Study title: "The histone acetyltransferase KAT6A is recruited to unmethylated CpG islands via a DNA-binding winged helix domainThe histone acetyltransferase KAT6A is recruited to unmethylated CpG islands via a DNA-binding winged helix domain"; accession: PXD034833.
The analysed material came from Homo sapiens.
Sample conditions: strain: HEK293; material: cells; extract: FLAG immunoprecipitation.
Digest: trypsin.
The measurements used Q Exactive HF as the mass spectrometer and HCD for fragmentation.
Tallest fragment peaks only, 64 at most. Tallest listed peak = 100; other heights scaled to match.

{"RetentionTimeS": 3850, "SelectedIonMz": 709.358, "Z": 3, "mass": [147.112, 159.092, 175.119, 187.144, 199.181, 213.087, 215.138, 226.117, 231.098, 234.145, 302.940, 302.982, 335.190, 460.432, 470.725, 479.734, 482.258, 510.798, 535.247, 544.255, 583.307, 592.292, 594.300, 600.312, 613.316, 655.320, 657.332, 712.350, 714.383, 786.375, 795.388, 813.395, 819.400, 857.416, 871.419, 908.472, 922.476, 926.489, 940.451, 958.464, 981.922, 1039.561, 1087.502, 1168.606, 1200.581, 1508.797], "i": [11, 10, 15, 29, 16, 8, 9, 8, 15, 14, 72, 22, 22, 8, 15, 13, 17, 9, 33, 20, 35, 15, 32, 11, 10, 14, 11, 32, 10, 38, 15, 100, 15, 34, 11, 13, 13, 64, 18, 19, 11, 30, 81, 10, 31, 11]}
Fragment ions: 147.112 is y1; 159.092 is y3-H2O 2+; 187.144 is int. IT-CO; 213.087 is int. TE-H2O; 215.138 is int. IT; 231.098 is int. TE; 234.145 is y2; 335.190 is y3; 470.725 is b9-H2O 2+; 479.734 is b9 2+; 482.258 is y4; 535.247 is b10-H2O 2+; 544.255 is b10 2+; 583.307 is y5; 592.292 is b11-NH3 2+; 600.312 is b5; 657.332 is b6; 712.350 is y6; 786.375 is b7; 795.388 is y7-H2O; 813.395 is y7; 819.400 is y15-H2O 2+; 857.416 is b8; 908.472 is y8-H2O; 926.489 is y8; 940.451 is b9-H2O; 958.464 is b9; 1039.561 is y9; 1087.502 is b10; 1168.606 is y10; 1200.581 is b11
First choice: LRNSEGEATELITETFTSK
Assignment confidence: near certain
Mods: none
Elemental formula: C90H148N24O35
From protein: General transcription and DNA repair factor IIH helicase/translocase subunit XPB (ERCC3, P19447)
Residues: 199-217
Observed mass: 2125.052 Da
Order taken from the database: L1-E5